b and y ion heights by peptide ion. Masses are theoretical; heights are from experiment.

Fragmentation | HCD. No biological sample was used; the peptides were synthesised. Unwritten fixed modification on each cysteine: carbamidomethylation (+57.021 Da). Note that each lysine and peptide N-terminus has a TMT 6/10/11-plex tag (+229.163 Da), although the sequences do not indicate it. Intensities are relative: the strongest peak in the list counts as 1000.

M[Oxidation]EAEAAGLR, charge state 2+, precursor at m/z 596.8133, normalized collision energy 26
> 175.119	830 = y1
> 345.224	60 = y3
> 377.206	250 = b1
> 416.262	100 = y4
> 487.299	1000 = y5
> 506.248	370 = b2
> 577.285	70 = b3
> 616.341	90 = y6
> 687.378	470 = y7
> 706.328	650 = b4
> 777.365	160 = b5
> 816.421	300 = y8
> 848.402	260 = b6
> 905.424	380 = b7
> 1018.508	320 = b8

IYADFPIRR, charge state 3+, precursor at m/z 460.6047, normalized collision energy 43
> 166.114	10 = y2^2
> 175.119	930 = y1
> 222.656	20 = y3^2
> 271.182	890 = y4^2
> 331.220	60 = y2
> 343.254	680 = b1
> 344.716	1000 = y5^2
> 402.230	10 = y6^2
> 437.748	20 = y7^2
> 444.304	70 = y3
> 506.318	500 = b2
> 519.280	60 = y8^2
> 541.357	170 = y4
> 577.355	230 = b3
> 688.425	50 = y5
> 692.382	640 = b4
> 803.452	10 = y6
> 839.450	30 = b5

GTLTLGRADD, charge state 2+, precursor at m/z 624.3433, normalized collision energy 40
> 134.045	80 = y1
> 249.072	170 = y2
> 287.192	210 = b1
> 320.109	60 = y3
> 388.239	380 = b2
> 464.793	490 = b7^2
> 476.210	60 = y4
> 500.311	90 = b8^2
> 501.323	420 = b3
> 533.231	140 = y5
> 557.825	1000 = b9^2
> 602.371	970 = b4
> 646.315	90 = y6
> 715.455	300 = b5
> 747.363	130 = y7
> 772.477	250 = b6
> 860.447	120 = y8
> 961.495	100 = y9

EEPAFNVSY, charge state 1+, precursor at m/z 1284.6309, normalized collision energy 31
> 269.113	10 = y2
> 359.213	300 = b1
> 488.255	910 = b2
> 585.308	160 = b3
> 656.345	460 = b4
> 797.383	110 = y7
> 803.414	460 = b5
> 917.457	1000 = b6
> 926.425	20 = y8
> 1016.525	410 = b7
> 1103.557	190 = b8

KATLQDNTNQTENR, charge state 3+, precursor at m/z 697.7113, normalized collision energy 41
> 175.119	590 = y1
> 289.162	560 = y2
> 294.218	160 = b1^2
> 329.736	290 = b2^2
> 380.260	820 = b3^2
> 436.802	270 = b4^2
> 500.831	320 = b5^2
> 519.252	250 = y4
> 558.345	1000 = b6^2
> 587.428	200 = b1
> 615.366	240 = b7^2
> 647.311	180 = y5
> 658.465	150 = b2
> 665.890	170 = b8^2
> 761.354	260 = y6
> 862.401	170 = y7
> 976.444	410 = y8
> 1091.471	190 = y9
> 1219.530	170 = y10